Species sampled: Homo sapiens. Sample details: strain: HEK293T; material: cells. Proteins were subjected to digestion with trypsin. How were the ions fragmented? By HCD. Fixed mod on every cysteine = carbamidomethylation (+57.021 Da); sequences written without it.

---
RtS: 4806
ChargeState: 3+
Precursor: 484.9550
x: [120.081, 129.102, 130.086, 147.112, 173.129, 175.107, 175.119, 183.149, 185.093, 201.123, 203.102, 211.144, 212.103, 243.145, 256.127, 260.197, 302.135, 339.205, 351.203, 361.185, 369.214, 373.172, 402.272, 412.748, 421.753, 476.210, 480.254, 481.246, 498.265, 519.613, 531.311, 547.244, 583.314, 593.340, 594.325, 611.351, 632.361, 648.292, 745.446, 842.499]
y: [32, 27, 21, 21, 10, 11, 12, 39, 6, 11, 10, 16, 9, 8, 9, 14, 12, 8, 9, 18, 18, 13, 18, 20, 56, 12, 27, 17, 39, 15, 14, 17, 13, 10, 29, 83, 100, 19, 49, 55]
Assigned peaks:
| m/z | ion |
|---|---|
| 147.112 | y_1 |
| 260.197 | y_2 |
| 402.272 | y_4 |
| 531.311 | y_5 |
| 632.361 | y_6 |
| 745.446 | y_7 |
| 842.499 | y_8 |
| 421.753 | y_8²⁺ |
| 243.145 | b_2 |
| 498.265 | b_5 |
| 611.351 | b_6 |
| 129.102 | y_1-H2O |
| 130.086 | y_1-NH3 |
| 412.748 | y_8-H2O²⁺ |
| 480.254 | b_5-H2O |
| 593.340 | b_6-H2O |
| 594.325 | b_6-NH3 |
| 173.129 | SL-CO internal |
| 183.149 | LP-CO internal |
| 201.123 | SL internal |
| 211.144 | LP internal |
| 212.103 | NP internal |
| 256.127 | PAS internal |
| 302.135 | TQ[Deamidated]A internal |
| 369.214 | PASL internal |
| 373.172 | TQ[Deamidated]AA internal |
Peptide: KNPASLPLTQ[Deamidated]AALK
Confidence: near certain, 99%
Competing matches: nothing close
Mods: deamidation on Q10
Chemical formula: C65H113N17O20
Calculated mass: 1451.8348 Da
Error: +5.8 ppm
From protein: Treacle protein (TCOF1, Q13428)
Residues: 1065-1078
Protein's organism: Homo sapiens
Precursor neutral mass: 1451.843 Da
Stretches of unproven order: K1-N2, P3-S5